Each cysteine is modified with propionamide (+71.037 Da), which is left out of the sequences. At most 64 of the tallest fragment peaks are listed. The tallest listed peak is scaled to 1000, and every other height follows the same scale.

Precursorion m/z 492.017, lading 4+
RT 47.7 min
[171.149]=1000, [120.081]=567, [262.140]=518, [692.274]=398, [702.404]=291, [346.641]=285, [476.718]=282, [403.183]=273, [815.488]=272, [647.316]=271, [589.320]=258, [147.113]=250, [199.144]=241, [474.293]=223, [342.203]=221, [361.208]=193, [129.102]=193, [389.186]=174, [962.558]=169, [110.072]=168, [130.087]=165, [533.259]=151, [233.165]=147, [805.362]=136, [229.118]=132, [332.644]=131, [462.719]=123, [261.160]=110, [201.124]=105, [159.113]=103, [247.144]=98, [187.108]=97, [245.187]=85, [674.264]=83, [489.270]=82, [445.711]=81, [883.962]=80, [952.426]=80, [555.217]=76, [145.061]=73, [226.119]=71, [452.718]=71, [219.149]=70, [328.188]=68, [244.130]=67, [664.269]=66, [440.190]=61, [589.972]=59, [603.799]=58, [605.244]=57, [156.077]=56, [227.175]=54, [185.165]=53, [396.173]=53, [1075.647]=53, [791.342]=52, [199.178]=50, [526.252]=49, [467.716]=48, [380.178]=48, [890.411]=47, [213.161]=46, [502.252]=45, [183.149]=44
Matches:
1. VVSGGTHN(deam)HLFLLDLVDK (90%)
Mods: deamidation on N8
Bonds covered: 10 of 17
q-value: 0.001
Order not shown by the fragments: S3-H9
Assigned peaks: 147.113 [y1], 262.140 [y2], 361.208 [y3], 474.293 [y4], 589.320 [y5], 702.404 [y6], 815.488 [y7], 962.558 [y8], 1075.647 [y9], 883.962 [y16^2], 199.144 [b2], 890.411 [b9], 445.711 [b9^2], 502.252 [b10^2], 129.102 [y1-H2O], 130.087 [y1-NH3], 244.130 [y2-H2O], 171.149 [a2], 145.061 [int. SG], 159.113 [int. VS-CO], 185.165 [int. LV-CO], 187.108 [int. VS], 201.124 [int. LD-CO], 213.161 [int. LV], 227.175 [int. LL], 229.118 [int. LD], 233.165 [int. LF-CO], 261.160 [int. LF], 328.188 [int. DLV], 342.203 [int. LLD], 489.270 [int. FLLD], 110.072 [imm H], 120.081 [imm F]

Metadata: Peptides were generated by digestion with trypsin. The measurements were made on Q Exactive.